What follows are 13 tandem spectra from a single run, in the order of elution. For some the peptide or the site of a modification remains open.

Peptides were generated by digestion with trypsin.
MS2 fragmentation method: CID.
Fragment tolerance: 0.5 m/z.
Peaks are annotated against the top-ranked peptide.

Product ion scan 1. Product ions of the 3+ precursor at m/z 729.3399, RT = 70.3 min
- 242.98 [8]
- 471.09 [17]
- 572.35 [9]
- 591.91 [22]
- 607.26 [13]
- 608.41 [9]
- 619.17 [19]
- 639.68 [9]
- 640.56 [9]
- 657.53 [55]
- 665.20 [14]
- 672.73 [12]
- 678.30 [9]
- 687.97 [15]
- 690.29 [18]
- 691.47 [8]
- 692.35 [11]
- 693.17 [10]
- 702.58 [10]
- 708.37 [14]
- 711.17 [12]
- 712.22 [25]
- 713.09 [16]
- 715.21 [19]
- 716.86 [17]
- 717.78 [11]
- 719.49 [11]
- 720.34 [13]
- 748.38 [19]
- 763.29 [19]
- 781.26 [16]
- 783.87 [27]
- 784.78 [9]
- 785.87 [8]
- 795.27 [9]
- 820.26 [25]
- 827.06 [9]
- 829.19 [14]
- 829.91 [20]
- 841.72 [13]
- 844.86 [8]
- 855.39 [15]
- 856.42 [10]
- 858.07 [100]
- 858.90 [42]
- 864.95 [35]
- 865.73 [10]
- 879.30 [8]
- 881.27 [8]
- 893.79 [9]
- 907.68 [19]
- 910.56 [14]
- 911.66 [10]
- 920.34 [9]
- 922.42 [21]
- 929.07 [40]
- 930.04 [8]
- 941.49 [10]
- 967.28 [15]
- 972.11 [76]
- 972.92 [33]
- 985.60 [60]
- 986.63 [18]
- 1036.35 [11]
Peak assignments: nothing assigned
Candidate: no reliable match
Measured neutral mass: 2184.998 Da

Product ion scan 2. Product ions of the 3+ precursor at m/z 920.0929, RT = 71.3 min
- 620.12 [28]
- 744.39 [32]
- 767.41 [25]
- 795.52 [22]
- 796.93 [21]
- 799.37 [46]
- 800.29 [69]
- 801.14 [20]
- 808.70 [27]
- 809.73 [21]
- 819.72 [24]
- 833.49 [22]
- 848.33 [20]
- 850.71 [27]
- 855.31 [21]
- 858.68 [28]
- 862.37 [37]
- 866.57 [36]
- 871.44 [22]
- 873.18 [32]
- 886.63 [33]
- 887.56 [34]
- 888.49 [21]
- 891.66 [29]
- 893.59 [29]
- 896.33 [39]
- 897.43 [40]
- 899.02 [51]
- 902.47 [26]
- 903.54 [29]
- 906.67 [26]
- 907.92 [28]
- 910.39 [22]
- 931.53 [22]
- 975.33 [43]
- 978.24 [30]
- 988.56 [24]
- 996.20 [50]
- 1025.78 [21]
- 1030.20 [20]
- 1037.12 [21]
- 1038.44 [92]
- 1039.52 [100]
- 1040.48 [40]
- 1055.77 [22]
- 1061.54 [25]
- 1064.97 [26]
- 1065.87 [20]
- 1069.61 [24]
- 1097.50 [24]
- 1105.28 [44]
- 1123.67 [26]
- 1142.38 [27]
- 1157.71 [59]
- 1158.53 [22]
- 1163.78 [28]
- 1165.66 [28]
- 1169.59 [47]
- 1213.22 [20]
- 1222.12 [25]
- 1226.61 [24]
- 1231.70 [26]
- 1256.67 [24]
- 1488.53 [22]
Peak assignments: {"620.12": "y5+", "767.41": "y6+", "896.33": "y7+", "1064.97": "y18++", "1256.67": "y22++", "744.39": "b15++", "931.53": "b18++", "996.20": "b19++", "1069.61": "b20++", "1105.28": "b21++", "1169.59": "b22++", "902.47": "b10-H2O+"}
Candidate: SSAAQAIHPGYGFLSENMEFAELC(cam)K via the M+1 peak 0.80 or SSAAQAIHPGYGFLSEN(deam)MEFAELC(cam)K 0.10
A deamidated peptide is hard to tell from a heavier isotope of the unmodified one.
Measured neutral mass: 2757.257 Da (M+1 peak)

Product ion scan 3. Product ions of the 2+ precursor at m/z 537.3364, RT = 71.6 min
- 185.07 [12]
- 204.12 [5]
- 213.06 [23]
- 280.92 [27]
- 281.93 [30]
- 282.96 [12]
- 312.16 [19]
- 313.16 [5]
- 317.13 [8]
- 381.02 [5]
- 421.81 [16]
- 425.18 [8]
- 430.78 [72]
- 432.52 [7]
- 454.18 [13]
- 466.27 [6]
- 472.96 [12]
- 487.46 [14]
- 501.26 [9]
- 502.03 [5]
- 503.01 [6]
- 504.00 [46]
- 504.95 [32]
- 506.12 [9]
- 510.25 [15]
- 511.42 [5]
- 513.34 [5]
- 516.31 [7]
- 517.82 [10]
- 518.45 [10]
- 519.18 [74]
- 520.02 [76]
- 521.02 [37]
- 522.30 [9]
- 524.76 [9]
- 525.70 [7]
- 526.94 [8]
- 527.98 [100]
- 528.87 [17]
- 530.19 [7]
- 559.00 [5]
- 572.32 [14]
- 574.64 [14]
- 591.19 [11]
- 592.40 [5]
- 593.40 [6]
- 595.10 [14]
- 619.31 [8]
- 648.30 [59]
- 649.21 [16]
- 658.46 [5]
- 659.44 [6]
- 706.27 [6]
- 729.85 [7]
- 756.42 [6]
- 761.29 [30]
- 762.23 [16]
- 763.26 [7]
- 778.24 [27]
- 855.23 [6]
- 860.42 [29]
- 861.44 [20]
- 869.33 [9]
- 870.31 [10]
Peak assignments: {"204.12": "y2+", "317.13": "y3+", "860.42": "y8+", "430.78": "y8++", "487.46": "y9++", "213.06": "b2+", "756.42": "b7+", "869.33": "b8+", "510.25": "b5-H2O+", "185.07": "a2+", "527.98": "prec-H2O++", "511.42": "b5-H2O+ isotope", "861.44": "y8+ isotope"}
Candidate: VLITTDLLGK via the M+1 peak 0.95
Theoretical neutral mass: 1071.6540 Da; Measured neutral mass: 1072.658 Da (M+1 peak)

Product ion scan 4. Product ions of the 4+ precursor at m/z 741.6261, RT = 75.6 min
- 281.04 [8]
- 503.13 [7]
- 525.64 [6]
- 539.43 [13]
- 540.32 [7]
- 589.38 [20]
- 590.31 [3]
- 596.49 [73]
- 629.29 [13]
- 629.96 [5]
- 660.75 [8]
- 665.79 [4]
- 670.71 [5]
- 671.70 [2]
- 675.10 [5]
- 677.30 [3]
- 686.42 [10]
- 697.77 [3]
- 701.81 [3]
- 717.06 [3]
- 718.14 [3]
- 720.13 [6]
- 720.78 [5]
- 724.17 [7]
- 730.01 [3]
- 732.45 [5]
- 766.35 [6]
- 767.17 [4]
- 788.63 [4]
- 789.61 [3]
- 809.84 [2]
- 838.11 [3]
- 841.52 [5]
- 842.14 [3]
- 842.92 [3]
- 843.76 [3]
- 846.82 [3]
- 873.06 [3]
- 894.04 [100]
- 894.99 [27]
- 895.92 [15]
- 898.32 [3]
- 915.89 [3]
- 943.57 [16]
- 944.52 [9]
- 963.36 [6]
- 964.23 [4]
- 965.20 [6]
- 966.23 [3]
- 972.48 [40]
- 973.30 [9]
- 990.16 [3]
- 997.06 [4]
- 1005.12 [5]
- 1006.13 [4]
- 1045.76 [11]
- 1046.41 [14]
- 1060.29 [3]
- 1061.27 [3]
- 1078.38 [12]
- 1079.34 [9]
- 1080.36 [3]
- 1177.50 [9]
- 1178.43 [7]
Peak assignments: {"894.04": "y16++", "596.49": "y16+++", "943.57": "y17++", "629.29": "y17+++", "965.20": "b9+", "1078.38": "b10+", "1177.50": "b11+", "589.38": "b11++", "966.23": "b9+ isotope", "1079.34": "b10+ isotope", "1178.43": "b11+ isotope"}
Candidate: YASICQQNGIVPIVEPEILPDGDHDLK 0.90
Theoretical neutral mass: 2962.4746 Da; Measured neutral mass: 2962.475 Da

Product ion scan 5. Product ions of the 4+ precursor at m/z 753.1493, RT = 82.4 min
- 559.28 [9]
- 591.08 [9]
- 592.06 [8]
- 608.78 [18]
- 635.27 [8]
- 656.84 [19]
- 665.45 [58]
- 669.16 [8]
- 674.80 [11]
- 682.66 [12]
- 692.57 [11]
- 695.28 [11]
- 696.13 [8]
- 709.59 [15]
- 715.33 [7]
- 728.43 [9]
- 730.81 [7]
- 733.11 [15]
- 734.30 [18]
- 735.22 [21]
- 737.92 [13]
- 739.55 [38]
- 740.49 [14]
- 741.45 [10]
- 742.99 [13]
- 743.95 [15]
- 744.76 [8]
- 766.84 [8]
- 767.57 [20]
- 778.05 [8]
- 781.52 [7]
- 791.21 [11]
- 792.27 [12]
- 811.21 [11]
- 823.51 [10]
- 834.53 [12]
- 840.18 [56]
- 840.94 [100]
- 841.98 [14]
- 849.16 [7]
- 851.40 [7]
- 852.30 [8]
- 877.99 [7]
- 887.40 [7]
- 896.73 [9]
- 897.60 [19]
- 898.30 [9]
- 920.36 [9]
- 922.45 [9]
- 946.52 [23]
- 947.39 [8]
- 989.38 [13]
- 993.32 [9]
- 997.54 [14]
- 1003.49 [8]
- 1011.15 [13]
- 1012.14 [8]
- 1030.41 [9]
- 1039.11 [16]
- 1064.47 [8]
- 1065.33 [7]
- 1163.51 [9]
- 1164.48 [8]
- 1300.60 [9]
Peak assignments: nothing assigned
Candidate: unidentified
Measured neutral mass: 3008.568 Da

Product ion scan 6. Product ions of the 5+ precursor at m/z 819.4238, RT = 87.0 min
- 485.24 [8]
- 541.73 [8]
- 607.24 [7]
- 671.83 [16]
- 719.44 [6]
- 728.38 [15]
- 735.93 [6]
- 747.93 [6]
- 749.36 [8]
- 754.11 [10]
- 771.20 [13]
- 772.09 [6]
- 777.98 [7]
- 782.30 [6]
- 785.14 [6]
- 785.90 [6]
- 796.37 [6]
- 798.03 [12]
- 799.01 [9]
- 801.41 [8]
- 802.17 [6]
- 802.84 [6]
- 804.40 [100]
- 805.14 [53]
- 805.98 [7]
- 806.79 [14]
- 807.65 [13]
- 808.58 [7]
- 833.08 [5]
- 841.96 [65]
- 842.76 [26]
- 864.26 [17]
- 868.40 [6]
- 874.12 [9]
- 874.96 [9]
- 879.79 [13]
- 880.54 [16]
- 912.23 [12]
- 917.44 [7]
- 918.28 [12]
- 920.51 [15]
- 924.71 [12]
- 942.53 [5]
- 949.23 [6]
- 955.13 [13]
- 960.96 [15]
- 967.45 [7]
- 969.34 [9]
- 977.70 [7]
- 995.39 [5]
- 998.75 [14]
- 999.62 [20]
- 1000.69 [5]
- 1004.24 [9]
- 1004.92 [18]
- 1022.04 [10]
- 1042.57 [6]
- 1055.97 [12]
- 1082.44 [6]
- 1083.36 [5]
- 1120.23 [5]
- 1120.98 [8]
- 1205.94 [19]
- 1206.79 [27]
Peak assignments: {"1022.04": "y17++", "804.40": "y21+++", "969.34": "b9+", "485.24": "b9++", "1082.44": "b10+", "541.73": "b10++", "671.83": "b12++", "728.38": "b13++", "841.96": "b15++"}
Candidate: HLEGMSDQAIMELNLPTGIPIVYELDQN(deam)LKPTKPMR 0.45 or HLEGMSDQAIMELNLPTGIPIVYELDQ(deam)NLKPTKPMR 0.30 or HLEGMSDQAIMELNLPTGIPIVYELDQNLKPTKPMR via the M+1 peak 0.05
Measured neutral mass: 4092.083 Da

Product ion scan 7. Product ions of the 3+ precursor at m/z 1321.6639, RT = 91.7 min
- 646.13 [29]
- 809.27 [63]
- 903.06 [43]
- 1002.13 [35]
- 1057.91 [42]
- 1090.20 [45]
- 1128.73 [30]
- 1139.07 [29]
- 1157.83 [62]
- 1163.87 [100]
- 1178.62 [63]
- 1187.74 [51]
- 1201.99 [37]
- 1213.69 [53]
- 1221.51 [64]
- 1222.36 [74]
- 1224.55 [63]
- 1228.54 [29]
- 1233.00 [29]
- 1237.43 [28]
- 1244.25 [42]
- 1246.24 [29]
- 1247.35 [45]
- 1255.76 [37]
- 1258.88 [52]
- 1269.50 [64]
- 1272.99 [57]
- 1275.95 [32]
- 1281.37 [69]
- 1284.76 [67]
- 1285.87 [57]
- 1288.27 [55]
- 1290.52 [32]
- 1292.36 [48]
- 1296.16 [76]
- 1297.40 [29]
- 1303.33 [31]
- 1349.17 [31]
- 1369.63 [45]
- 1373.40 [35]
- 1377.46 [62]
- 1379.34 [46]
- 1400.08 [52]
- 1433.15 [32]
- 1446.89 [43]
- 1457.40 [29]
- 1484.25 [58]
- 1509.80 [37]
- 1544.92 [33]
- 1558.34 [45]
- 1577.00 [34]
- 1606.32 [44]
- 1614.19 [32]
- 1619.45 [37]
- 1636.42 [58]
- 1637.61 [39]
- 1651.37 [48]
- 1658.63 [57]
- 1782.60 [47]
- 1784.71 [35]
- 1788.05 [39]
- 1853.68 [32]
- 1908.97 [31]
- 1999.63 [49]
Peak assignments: nothing assigned
Candidate: no confident match
Measured neutral mass: 3961.970 Da

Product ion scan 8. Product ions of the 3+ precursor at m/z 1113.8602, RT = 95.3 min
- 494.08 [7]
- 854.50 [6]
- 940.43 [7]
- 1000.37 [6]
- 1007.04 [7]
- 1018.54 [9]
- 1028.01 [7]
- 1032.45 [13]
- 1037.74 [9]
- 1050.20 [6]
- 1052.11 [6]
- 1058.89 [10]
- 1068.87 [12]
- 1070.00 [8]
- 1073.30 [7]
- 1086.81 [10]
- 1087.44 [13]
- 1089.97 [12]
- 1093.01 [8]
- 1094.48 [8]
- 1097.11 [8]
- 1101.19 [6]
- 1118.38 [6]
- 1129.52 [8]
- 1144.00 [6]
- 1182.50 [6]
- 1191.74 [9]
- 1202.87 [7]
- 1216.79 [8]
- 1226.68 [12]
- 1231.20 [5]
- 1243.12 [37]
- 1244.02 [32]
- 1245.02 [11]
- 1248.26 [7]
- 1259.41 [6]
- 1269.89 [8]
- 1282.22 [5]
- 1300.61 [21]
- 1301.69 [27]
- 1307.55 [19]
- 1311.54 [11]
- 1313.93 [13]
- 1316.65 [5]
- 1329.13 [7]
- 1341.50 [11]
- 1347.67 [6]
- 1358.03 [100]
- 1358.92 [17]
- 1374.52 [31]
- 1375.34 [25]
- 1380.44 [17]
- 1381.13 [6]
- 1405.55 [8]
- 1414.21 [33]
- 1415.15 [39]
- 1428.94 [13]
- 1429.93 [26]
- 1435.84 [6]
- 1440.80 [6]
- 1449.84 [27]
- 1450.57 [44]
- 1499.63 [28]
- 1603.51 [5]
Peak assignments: {"1007.04": "y16++", "1243.12": "y20++", "1300.61": "y21++", "1358.03": "y22++", "1414.21": "y23++", "1450.57": "y24++", "1499.63": "y25++", "1000.37": "y25+++", "1440.80": "b13+", "1129.52": "b19++", "1449.84": "b24++"}
Candidate: VEIVAIN(deam)DPFIDLNYM(ox)VYMFQYDSTHGK 0.40 or VEIVAINDPFIDLNYM(ox)VYMFQYDSTHGK via the M+1 peak 0.35 or VEIVAINDPFIDLN(deam)YMVYM(ox)FQYDSTHGK 0.05
Measured neutral mass: 3338.559 Da

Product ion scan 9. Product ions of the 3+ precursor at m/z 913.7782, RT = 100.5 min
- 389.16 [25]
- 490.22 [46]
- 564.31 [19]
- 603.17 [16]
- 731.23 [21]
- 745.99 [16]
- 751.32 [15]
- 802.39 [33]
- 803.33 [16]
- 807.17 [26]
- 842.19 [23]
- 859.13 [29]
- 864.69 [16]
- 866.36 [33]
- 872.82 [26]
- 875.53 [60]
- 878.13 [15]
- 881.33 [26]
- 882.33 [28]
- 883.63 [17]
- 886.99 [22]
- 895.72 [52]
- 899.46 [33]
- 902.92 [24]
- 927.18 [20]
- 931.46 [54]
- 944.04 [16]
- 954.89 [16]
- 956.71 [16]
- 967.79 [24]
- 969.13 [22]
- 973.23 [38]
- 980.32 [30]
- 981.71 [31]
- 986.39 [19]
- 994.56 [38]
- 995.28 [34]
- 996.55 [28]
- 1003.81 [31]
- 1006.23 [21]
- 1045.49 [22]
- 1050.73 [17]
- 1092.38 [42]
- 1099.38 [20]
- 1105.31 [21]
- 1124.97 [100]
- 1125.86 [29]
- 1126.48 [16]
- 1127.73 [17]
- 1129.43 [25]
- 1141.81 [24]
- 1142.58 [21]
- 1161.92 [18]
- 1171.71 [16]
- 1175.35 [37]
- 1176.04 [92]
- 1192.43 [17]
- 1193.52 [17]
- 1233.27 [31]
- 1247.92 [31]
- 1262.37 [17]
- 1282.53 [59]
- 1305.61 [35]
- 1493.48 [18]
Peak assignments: {"389.16": "y3+", "490.22": "y4+", "603.17": "y5+", "731.23": "y6+", "802.39": "y7+", "931.46": "y8+", "872.82": "y15++", "995.28": "y17++", "881.33": "b7+", "994.56": "b8+", "969.13": "b16++", "1124.97": "b19++", "1176.04": "b20++", "1233.27": "b21++", "1282.53": "b22++", "895.72": "b15-H2O++", "803.33": "y7+ isotope"}
Candidate: YC(cam)GQLQMIQEQISN(deam)LEAQITDVR via the M+1 peak 0.45 or YC(cam)GQLQ(deam)MIQEQISNLEAQITDVR via the M+1 peak 0.40
Measured neutral mass: 2738.313 Da (M+1 peak)

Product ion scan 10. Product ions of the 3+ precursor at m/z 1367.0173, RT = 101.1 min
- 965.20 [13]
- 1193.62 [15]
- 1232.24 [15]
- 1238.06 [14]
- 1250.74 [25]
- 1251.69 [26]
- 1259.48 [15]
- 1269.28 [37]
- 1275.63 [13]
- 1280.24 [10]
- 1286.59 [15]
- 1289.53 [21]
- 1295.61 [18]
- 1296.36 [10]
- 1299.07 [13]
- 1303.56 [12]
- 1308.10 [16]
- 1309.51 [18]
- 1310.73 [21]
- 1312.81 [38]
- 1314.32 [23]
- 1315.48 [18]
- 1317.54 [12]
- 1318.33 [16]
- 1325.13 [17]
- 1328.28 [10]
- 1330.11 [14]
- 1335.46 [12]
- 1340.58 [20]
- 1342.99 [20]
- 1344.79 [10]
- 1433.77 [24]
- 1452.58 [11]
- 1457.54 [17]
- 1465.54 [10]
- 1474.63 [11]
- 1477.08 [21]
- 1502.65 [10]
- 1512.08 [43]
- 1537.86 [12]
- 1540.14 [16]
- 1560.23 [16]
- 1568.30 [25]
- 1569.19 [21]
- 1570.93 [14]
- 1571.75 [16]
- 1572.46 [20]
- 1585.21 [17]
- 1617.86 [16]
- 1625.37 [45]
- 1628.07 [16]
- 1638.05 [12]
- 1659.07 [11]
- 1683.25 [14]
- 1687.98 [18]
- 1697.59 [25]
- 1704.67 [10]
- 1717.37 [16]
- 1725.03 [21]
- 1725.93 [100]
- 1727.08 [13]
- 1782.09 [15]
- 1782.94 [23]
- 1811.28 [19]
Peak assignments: {"1477.08": "y25++", "1512.08": "y26++", "1625.37": "y28++", "1697.59": "y30++", "1725.93": "y31++", "1312.81": "y35+++"}
Candidate: YSVWIGGSILASLSTFQQMWITKQ(deam)EYDEAGPSIVHR 0.20 or YSVWIGGSILASLSTFQ(deam)QMWITKQEYDEAGPSIVHR 0.15 or YSVWIGGSILASLSTFQQ(deam)MWITKQEYDEAGPSIVHR 0.15 or YSVWIGGSILASLSTFQQMWITKQEYDEAGPSIVHR via the M+1 peak 0.10
Measured neutral mass: 4098.030 Da

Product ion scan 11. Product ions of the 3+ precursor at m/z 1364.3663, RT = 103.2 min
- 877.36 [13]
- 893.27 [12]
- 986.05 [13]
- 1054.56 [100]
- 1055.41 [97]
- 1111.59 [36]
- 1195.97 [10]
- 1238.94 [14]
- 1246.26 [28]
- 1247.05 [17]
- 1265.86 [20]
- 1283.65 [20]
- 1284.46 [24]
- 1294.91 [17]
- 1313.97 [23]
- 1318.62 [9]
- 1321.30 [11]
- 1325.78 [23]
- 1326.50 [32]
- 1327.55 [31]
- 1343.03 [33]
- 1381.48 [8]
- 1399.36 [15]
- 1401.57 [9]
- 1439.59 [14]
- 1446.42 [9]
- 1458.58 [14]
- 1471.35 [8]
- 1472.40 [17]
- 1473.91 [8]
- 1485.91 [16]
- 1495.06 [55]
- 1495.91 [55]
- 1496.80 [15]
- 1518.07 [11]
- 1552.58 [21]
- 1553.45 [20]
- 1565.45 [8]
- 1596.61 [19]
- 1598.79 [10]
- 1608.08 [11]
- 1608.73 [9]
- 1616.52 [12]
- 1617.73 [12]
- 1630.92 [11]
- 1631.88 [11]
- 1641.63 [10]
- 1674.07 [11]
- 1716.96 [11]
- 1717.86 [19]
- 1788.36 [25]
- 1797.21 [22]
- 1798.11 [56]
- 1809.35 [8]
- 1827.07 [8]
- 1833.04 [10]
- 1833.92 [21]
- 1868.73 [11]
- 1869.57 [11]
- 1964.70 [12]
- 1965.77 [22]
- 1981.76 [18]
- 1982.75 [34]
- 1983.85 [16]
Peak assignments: {"1401.57": "y10+", "1111.59": "y18++", "1495.06": "y26++", "1674.07": "y29++", "1717.86": "y30++", "1833.04": "y32++", "1246.26": "y33+++", "1439.59": "b13+", "1283.65": "a12+ or y34+++", "1326.50": "y23++ or y35+++", "1868.73": "y33++ or b18+"}
Candidate: LQIAAC(cam)SNQDPLQGTTGLIPLLGIDVWEHAYYLQ(deam)YK via the M+1 peak 0.50 or LQIAAC(cam)SNQ(deam)DPLQGTTGLIPLLGIDVWEHAYYLQYK via the M+1 peak 0.25
Measured neutral mass: 4090.077 Da (M+1 peak)

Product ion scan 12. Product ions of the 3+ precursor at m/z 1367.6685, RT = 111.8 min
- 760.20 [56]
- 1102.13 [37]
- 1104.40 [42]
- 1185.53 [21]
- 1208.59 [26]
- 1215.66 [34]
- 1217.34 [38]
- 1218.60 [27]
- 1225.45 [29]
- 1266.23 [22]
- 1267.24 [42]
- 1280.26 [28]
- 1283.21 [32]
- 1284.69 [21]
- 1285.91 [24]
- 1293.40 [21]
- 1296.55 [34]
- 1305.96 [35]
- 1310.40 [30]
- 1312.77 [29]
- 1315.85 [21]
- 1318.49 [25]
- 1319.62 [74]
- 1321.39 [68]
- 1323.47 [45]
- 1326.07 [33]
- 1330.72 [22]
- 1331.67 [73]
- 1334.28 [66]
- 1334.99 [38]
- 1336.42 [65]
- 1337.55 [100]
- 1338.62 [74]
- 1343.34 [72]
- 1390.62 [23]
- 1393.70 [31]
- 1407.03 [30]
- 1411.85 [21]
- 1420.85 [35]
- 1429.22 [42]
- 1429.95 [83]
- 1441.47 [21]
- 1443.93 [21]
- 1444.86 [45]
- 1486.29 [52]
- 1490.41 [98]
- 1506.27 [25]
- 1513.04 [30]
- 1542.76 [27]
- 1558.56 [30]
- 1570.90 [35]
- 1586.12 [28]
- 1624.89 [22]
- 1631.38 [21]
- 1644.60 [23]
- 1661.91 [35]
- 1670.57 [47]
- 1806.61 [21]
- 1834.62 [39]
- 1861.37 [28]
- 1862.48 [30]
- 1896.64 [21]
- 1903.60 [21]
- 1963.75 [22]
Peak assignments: {"760.20": "y6+", "1104.40": "y10+", "1217.34": "y11+", "1318.49": "y12+", "1336.42": "y23++", "1429.22": "y25++", "1896.64": "b17+", "1334.28": "b23++", "1570.90": "b28++", "1670.57": "b30++", "1834.62": "b33++", "1963.75": "b35++", "1225.45": "b11-H2O+", "1661.91": "b30-H2O++"}
Candidate: DYVSQFESSSLGQQLNLN(deam)LLENWDTLGSTVSQLQER via the M+1 peak 0.30 or DYVSQFESSSLGQ(deam)QLNLNLLENWDTLGSTVSQLQER via the M+1 peak 0.30
Measured neutral mass: 4099.984 Da (M+1 peak)

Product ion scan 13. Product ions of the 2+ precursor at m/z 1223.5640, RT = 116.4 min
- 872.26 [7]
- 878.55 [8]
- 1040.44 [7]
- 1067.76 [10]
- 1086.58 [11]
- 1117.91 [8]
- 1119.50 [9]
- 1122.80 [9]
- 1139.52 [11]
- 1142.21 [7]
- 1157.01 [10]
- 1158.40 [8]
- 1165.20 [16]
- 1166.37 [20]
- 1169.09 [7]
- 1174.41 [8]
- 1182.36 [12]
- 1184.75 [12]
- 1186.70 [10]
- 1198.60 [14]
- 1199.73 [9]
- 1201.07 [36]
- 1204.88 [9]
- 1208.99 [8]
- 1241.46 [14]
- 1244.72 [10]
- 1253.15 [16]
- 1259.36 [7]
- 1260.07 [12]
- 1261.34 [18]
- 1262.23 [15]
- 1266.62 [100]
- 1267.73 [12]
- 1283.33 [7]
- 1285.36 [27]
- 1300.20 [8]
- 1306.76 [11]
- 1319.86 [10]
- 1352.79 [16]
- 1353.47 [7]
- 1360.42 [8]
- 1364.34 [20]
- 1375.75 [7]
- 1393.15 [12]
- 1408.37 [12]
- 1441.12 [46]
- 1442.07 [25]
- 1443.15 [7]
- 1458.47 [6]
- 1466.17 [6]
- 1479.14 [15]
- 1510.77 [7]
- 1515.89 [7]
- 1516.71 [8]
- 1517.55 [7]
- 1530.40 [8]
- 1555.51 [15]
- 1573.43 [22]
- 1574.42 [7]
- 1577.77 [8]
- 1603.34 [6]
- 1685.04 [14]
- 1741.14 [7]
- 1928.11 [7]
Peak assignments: nothing assigned
Candidate: unidentified
Measured neutral mass: 2445.113 Da